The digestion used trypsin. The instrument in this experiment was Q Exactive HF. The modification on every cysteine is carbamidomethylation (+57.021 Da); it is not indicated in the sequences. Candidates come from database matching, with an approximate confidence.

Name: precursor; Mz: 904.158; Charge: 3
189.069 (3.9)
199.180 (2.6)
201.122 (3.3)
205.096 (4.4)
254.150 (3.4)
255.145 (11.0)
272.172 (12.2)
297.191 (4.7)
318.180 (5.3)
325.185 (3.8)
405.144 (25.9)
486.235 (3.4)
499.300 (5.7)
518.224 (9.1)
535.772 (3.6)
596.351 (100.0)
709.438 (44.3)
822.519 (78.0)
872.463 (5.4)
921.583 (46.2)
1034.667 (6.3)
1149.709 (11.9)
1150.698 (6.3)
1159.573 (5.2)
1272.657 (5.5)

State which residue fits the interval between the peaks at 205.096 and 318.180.
The gap equals 113.084 and corresponds to leucine or isoleucine (L/I), which has a residue mass of 113.084.

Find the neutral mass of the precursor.
Neutral mass: 2709.452 Da; formula: (m/z − 1.00728) × 3.

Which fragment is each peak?
272.172 y2
499.300 y5
596.351 y6
709.438 y7
822.519 y8
921.583 y9
1034.667 y10
1149.709 y11
205.096 b2
318.180 b3
872.463 b8
1159.573 b11
1272.657 b12
255.145 y2-NH3
486.235 b5-NH3
189.069 GM internal
254.150 GVP internal
325.185 PAGV internal
405.144 TGMD internal

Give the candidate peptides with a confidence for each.
* GFLGQQQLESALTGMDLVIIPAGVPR, 99%

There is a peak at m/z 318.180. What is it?
It is b3 at m/z 318.180: the first 3 residues (GFL), charge 1+.

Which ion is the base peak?
m/z 596.351 is labelled y6, which refers to the last 6 residues (PAGVPR), charge 1+.